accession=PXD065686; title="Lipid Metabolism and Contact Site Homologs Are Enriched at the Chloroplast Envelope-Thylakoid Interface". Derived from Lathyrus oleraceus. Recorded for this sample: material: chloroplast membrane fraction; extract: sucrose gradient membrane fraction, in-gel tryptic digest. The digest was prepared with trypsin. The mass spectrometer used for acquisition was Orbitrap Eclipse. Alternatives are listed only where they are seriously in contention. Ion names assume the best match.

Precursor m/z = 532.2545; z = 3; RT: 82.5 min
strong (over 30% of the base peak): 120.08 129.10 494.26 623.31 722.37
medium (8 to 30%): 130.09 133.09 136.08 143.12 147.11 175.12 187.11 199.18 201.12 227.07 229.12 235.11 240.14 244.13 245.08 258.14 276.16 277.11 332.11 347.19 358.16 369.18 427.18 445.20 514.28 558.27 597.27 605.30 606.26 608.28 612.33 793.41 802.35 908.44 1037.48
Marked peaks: 147.11 y1 +K | 276.16 y2 +E | 347.19 y3 +A | 494.26 y4 +F | 623.31 y5 +E | 722.37 y6 +V | 793.41 y7 +A | 908.44 y8 +D | 1037.48 y9 +E | 229.12 b2 +ID | 358.16 b3 +E | 445.20 b4 +S | 558.27 b5 +L | 802.35 b7 +ED | 129.10 y1-H2O | 130.09 y1-NH3 | 258.14 y2-H2O | 605.30 y5-H2O | 427.18 b4-H2O | 201.12 a2 | 227.07 internal DE-H2O | 245.08 internal DE | 332.11 internal DES | 120.08 imm. F
First choice: IDESLEDAVEFAEK (0.99)
Formula: C69H107N15O28
Theoretical neutral mass: 1593.7410 Da
Mass error: +0.4 ppm
Matched intensity: 76%
Bonds covered: 12 of 13
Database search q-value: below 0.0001
From protein: Pyruvate dehydrogenase E1 component subunit alpha (KIW84_045578, A0A9D4XLG9)
Organism: Pisum sativum
Order taken from the database: I1-D2